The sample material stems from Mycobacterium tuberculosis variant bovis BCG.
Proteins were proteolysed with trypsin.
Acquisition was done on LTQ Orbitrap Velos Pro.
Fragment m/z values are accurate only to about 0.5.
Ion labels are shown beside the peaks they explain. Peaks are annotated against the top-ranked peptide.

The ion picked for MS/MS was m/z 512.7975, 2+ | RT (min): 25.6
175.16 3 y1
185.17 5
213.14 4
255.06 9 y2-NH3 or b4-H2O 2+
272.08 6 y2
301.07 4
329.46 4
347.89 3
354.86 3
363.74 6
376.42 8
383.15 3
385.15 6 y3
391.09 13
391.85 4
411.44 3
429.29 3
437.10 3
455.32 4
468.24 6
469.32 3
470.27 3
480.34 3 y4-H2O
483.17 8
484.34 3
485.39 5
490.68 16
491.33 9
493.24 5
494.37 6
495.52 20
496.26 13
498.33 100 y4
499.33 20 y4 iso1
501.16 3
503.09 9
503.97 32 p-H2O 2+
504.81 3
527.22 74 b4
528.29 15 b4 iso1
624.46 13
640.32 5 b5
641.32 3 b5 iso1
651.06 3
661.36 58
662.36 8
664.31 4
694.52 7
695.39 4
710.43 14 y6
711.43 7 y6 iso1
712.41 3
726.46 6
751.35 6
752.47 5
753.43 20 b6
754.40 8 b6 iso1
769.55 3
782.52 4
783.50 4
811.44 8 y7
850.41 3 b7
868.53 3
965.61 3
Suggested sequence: [Carbamidomethyl]-RTPDLLPR [70%]
Precursor neutral mass: 1023.580 Da